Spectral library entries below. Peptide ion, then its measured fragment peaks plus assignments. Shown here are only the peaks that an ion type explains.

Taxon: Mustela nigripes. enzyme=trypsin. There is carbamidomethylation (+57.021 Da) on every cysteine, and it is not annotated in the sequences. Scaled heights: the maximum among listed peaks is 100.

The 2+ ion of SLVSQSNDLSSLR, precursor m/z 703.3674
(173.13, 63) "a2"
(175.12, 11) "y1"
(187.11, 8) "internal-VS"
(201.12, 70) "b2"
(216.10, 10) "internal-SQ"
(300.19, 11) "b3"
(375.24, 7) "y3"
(387.22, 3) "b4"
(462.27, 16) "y4"
(501.25, 6) "y9-18^2"
(575.35, 23) "y5"
(690.38, 11) "y6"
(804.42, 20) "y7"
(873.44, 3) "y8-18"
(891.45, 63) "y8"
(1002.49, 11) "y9-17"
(1019.51, 23) "y9"
(1088.53, 8) "y10-18"
(1089.52, 10) "y10-17"
(1106.54, 100) "y10"
(1205.61, 25) "y11"
Chance of being right: 99%

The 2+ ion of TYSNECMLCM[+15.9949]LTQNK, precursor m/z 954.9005
(202.08, 17) "internal-SN"
(237.12, 100) "a2"
(244.09, 6) "internal-NE"
(244.13, 7) "y2-17"
(261.16, 27) "y2"
(265.12, 33) "b2"
(331.12, 16) "internal-SNE"
(334.14, 6) "b3-18"
(352.15, 8) "b3"
(371.20, 11) "y3-18"
(372.19, 17) "y3-17"
(389.21, 18) "y3"
(404.12, 6) "internal-NEC"
(490.26, 43) "y4"
(578.21, 6) "b5-17"
(595.23, 12) "b5"
(603.35, 18) "y5"
(686.38, 10) "y6-64"
(750.38, 17) "y6"
(846.41, 26) "y7-64"
(910.41, 40) "y7"
(959.50, 23) "y8-64"
(1023.50, 29) "y8"
(1090.54, 16) "y9-64"
(1154.53, 19) "y9"
(1250.57, 22) "y10-64"
(1314.57, 26) "y10"
(1443.60, 10) "y11"
(1493.66, 6) "y12-64"
(1580.68, 14) "y13-64"
(1644.69, 13) "y13"
Chance of being right: 99%